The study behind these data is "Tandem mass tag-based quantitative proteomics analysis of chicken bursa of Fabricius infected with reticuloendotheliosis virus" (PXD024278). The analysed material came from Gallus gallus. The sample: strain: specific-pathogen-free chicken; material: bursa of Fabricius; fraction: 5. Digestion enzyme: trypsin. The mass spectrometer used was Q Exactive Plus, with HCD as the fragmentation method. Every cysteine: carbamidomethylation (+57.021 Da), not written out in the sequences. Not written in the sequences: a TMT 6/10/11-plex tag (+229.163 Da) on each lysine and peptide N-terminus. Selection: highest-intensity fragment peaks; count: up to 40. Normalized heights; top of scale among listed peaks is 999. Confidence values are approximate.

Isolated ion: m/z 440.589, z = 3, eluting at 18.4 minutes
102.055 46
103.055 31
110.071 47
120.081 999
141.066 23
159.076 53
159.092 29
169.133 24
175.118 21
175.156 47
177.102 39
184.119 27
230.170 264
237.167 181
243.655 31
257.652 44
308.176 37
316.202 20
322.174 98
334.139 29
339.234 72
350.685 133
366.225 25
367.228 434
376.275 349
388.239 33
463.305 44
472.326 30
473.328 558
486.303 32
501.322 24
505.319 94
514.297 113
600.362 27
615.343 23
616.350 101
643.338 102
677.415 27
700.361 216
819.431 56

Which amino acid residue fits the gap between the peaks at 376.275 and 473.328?
The difference is 97.053, which corresponds to proline (P), residue mass 97.053.

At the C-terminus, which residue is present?
Lysine (K)

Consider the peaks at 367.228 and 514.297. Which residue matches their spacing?
A gap of 147.069 fits phenylalanine (F), residue mass 147.068.

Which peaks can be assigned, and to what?
376.28 [y1], 473.33 [y2], 237.17 [y2++], 677.42 [y4], 367.23 [b1], 184.12 [b1++], 514.30 [b2], 257.65 [b2++], 643.34 [b3], 322.17 [b3++], 700.36 [b4], 350.69 [b4++], 339.23 [a1], 486.30 [a2], 615.34 [a3], 334.14 [internal FEG], 102.06 [imm. E], 110.07 [imm. H], 120.08 [imm. F], 230.17 [cleaved tag]

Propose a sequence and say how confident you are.
HFEGFPK
How sure: fairly confident

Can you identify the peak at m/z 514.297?
m/z 514.297: b2, the first 2 residues (HF), charge 1+.

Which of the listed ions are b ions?
b1, b2, b3 and b4.

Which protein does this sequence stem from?
Prostaglandin reductase 1 (PTGR1, A0A8V0XV85), residues 60 to 66; it is shared, with other genes numbering 1.